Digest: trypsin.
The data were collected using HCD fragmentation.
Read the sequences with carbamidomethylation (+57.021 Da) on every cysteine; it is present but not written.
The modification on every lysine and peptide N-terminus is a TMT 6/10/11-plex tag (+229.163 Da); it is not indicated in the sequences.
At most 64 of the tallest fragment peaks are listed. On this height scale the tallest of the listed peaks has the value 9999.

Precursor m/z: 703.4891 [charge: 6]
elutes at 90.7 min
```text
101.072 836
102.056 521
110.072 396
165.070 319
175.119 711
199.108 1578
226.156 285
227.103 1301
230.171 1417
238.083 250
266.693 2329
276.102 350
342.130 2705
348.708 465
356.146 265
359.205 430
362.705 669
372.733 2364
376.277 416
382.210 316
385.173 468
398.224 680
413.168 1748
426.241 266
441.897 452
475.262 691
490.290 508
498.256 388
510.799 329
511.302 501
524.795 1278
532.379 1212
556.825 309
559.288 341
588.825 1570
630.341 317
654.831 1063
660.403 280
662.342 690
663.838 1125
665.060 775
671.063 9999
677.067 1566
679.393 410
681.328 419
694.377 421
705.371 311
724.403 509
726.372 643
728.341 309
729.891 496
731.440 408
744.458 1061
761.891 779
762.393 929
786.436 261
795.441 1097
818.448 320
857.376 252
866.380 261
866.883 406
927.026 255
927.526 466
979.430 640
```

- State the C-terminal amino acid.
  R (arginine).

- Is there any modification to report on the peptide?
  Yes, record oxidation on M1, oxidation on M10 and phosphorylation on S22.

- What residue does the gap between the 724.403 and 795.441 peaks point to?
  The observed gap, 71.038, agrees with the residue mass of alanine (A), 71.037.

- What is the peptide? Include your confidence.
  {"M[+15.9949]LPHAPGVQM[+15.9949]QAIPEDAIPEES[+79.9663]GDEDEEDPDKR": "90%"}

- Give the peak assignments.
  175.12	y1
532.38	y2
266.69	y2 2+
744.46	y4
372.73	y4 2+
559.29	y7 2+
681.33	y9 2+
490.29	b2
724.40	b4
362.71	b4 2+
795.44	b5
398.22	b5 2+
475.26	b7 2+
524.80	b8 2+
588.83	b9 2+
662.34	b10 2+
726.37	b11 2+
761.89	b12 2+
866.38	y13-H3PO4 2+
979.43	y15-H3PO4 2+
660.40	b4-CH4SO
731.44	b5-CH4SO
342.13	internal PED
356.15	internal PEE
382.21	internal PGVQ
413.17	internal PEDA
101.07	imm. Q
102.06	imm. E
110.07	imm. H
230.17	intact tag
762.39	b12 2+ M+1
866.88	y13-H3PO4 2+ M+1